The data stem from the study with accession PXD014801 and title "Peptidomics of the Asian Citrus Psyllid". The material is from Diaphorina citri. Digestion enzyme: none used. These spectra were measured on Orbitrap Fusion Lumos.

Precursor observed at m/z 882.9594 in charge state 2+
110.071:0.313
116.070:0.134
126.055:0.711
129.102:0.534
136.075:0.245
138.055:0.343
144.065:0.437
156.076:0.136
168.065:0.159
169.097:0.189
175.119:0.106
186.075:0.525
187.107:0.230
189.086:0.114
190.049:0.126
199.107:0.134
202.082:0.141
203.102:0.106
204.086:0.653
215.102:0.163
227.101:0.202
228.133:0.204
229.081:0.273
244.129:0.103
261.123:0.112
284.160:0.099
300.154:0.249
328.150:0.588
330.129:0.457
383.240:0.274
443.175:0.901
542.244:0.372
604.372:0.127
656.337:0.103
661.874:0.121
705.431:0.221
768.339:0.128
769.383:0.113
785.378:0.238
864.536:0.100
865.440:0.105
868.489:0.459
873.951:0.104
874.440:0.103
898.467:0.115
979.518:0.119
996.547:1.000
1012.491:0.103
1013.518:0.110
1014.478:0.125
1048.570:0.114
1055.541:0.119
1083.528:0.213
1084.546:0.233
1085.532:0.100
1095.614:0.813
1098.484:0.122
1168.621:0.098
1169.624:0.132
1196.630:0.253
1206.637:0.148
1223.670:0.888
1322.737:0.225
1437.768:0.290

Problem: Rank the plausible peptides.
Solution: (ac)-ADVDVQVQYTTTKVR [near certain, 99%]

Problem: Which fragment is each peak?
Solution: immonium Y at 136.075 | y_1 at 175.119 | int(DV-CO) at 187.107 | int(TT) at 203.102 | int(DV) at 215.102 | int(VQ) at 228.133 | b_2 at 229.081 | a_3 at 300.154 | b_3 at 328.150 | int(DVD) at 330.129 | b_4 at 443.175 | b_5 at 542.244 | y_5 at 604.372 | y_11++ at 661.874 | y_6 at 705.431 | y_7 at 868.489 | p-H2O++ at 873.951 | p-NH3++ at 874.440 | y_8-NH3 at 979.518 | y_8 at 996.547 | y_9 at 1095.614 | y_10-NH3 at 1206.637 | y_10 at 1223.670 | y_11 at 1322.737 | y_12 at 1437.768
Probably mixed in: ARLDEAEINAINSGGAY (2+), giving b_6 at 656.337 | b_7 at 785.378 | b_8 at 898.467 | b_11 at 1196.630